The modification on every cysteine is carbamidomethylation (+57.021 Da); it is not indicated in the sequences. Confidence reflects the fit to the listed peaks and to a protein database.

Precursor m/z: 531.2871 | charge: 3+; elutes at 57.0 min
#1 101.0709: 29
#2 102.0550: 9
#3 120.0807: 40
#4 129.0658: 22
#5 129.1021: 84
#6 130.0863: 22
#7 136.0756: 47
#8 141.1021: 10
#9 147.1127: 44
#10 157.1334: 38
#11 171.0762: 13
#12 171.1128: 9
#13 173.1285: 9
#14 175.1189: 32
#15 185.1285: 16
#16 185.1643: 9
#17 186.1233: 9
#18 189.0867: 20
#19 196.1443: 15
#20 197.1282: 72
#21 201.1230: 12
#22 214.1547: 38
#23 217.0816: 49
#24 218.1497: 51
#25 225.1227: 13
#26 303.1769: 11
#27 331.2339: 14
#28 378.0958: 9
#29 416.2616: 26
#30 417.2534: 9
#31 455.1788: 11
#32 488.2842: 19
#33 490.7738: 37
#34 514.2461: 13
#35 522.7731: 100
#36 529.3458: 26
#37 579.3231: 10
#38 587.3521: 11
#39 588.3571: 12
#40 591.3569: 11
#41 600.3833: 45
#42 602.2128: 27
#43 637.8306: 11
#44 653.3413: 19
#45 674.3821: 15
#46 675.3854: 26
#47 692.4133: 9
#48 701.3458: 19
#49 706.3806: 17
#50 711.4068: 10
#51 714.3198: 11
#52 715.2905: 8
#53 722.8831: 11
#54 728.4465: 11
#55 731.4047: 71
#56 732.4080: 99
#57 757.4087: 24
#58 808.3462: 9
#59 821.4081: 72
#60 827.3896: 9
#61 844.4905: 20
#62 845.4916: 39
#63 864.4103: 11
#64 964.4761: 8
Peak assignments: 175.1189 (y1), 303.1769 (y2), 416.2616 (y3), 529.3458 (y4), 600.3833 (y5), 728.4465 (y6), 185.1285 (b2), 701.3458 (b7), 864.4103 (b8), 157.1334 (a2), 214.1547 (a3), 101.0709 (Imm-Q), 136.0756 (Imm-Y)
Match: ALGKTDDYQALIQR - 0.99
PTMs: none; Elemental formula: C69H114N20O23; Monoisotopic mass: 1590.8366 Da; Mass error: +1.8 ppm; Backbone bonds with an ion: 8 of 13; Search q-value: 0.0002; Neutral mass: 1590.839 Da; Residues whose order the peaks leave open: A1-L2, G3-D7
Further peaks fit a co-eluting peptide: TDIGSVALER, 2+, precursor 530.79. Ions: 217.0816 (b2), 488.2842 (y4), 587.3521 (y5), 674.3821 (y6), 731.4047 (y7), 757.4087 (b8), 844.4905 (y8)

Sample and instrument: Enzyme used for proteolysis: trypsin. The instrument in this experiment was Orbitrap Exploris 480; ions were fragmented by HCD.